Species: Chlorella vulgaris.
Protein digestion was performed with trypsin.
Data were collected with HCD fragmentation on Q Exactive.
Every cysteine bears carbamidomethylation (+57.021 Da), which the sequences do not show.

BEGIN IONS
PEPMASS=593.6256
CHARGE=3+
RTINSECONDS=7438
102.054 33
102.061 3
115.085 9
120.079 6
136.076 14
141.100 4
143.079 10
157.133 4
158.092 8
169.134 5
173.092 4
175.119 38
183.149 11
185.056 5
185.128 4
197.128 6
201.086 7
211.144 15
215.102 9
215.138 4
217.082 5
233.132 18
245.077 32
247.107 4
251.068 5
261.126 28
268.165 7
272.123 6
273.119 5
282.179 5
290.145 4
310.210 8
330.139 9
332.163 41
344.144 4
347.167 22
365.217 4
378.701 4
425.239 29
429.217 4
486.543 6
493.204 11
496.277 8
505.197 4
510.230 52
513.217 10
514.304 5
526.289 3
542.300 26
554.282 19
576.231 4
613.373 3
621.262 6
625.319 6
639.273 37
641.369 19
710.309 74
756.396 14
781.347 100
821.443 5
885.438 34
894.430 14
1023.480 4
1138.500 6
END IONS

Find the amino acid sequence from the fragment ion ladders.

The precursor sits at m/z 593.6256 with charge 3+, so the neutral mass is 1777.855 Da.

Beginning at water plus a proton (19.018), read the y ions from the C-terminus:
y1 175.119: +156.101 = R
y2 290.145: +115.026 = D
y3 347.167: +57.022 = G
y4 510.230: +163.063 = Y
y5 639.273: +129.043 = E
y6 710.309: +71.036 = A
y7 781.347: +71.038 = A
y8 894.430: +113.083 = L/I
y9 1023.480: +129.050 = E
y10 1138.500: +115.020 = D
From the last y ion to the intact peptide (MH+): 640.36 = residues left unassigned

Series: b; read from: N-terminus; start: a proton (1.007):
b2 261.126: +260.119 = a gap that fits L/I + M(+15.99), or P + Y (order open)
b3 332.163: +71.037 = A
b4 429.217: +97.054 = P
b5 542.300: +113.083 = L/I
b6 641.369: +99.069 = V
b7 756.396: +115.027 = D
b8 885.438: +129.042 = E

Combined: <gap 260.119>APLVDELAAEYGDR. These steps give only the mass of each gap. L = Leu or Ile.

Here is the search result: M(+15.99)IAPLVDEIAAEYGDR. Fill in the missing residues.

- M(+15.99)I: calculated 260.119, observed 260.119
Calculated mass 1777.856 Da; observed 1777.855 Da.

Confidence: very high
Fragment annotation: Imm-E at 102.054, Imm-Y at 136.076, internal IA-CO at 157.133, y1-NH3 at 158.092, internal AE-CO at 173.092, y1 at 175.119, internal PL-CO at 183.149, internal IA at 185.128, b2-CH4SO at 197.128, internal AE at 201.086, internal PL at 211.144, internal VD at 215.102, internal DE-CO at 217.082, a2 at 233.132, internal DE at 245.077, y4-NH3++ at 247.107, b2 at 261.126, b3-CH4SO at 268.165, internal AAE at 272.123, y2-NH3 at 273.119, internal IAP at 282.179, y2 at 290.145, internal PLV at 310.210, y3-NH3 at 330.139, b3 at 332.163, internal VDE at 344.144, y3 at 347.167, b4-CH4SO at 365.217, internal PLVD at 425.239, b4 at 429.217, y4-NH3 at 493.204, y4 at 510.230, a5 at 514.304, b5 at 542.300, internal PLVDE at 554.282, a6 at 613.373, y5-H2O at 621.262, y5 at 639.273, b6 at 641.369, y6 at 710.309, b7 at 756.396, y7 at 781.347, b8-CH4SO at 821.443, b8 at 885.438, y8 at 894.430, y9 at 1023.480, y10 at 1138.500